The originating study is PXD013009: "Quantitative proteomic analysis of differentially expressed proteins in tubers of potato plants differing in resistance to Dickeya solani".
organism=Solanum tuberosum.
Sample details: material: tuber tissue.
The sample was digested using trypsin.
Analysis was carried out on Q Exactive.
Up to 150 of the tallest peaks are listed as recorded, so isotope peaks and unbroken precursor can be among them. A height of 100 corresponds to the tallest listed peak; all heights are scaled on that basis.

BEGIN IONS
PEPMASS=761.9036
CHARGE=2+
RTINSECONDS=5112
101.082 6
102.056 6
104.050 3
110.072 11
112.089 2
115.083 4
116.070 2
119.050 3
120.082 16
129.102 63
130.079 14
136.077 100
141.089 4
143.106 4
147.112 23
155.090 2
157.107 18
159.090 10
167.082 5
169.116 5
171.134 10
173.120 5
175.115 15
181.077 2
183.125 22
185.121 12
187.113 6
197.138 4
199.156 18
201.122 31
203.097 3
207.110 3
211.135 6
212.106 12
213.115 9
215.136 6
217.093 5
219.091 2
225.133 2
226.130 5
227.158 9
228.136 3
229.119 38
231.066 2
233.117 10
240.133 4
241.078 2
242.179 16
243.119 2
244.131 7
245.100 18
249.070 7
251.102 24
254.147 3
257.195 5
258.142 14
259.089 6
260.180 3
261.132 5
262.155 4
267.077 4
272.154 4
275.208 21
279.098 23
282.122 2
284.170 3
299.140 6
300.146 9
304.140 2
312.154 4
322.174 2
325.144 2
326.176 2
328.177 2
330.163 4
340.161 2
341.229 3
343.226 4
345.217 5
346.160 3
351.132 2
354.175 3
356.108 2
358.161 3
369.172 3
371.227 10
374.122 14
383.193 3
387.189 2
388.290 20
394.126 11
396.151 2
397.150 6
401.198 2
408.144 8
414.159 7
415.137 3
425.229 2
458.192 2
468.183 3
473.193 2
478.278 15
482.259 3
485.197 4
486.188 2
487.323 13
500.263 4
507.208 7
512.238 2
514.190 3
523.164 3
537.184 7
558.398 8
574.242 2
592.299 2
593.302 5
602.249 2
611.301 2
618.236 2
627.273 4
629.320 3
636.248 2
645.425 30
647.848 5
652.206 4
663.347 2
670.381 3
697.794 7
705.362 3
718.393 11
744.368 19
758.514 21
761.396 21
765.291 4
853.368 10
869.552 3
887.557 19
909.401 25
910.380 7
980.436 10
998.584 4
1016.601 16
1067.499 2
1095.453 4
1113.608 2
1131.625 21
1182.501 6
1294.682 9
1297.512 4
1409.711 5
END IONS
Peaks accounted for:
Imm-Y	136.077
y(1)-H2O	129.102
b(2)	229.119
a(2)	201.122
y(6)	645.425
y(1)	147.112
y(10)	1131.625
y(2)	275.208
y(7)	758.514
y(3)	388.290
y(8)	887.557
y(9)	1016.601
internal DYD	394.126
internal ISAV	371.227
y(11)	1294.682
y(5)	558.398
internal YDEE	537.184
b(4)	507.208
Imm-E	102.056
y(11) 2+	647.848
y(2)-H2O	257.195
y(12)	1409.711
b(6)	765.291
y(9)-H2O	998.584
y(12) 2+	705.362
internal DYDE	523.164
y(8)-H2O	869.552
b(5)-H2O	618.236
y(10)-H2O	1113.608
b(5)	636.248
Best match: LDYDEEISAVLKK (confidence 0.99)
Formula: C68H111N15O24 | Theoretical neutral mass: 1521.7926 Da | Error: +0.0 ppm | Intensity explained: 40% | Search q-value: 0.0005 | Protein match: Hsp70-interacting protein 1 (LOC102586309, M1A0W0) | Residues: 222-234 | Stretches of unproven order: A9-V10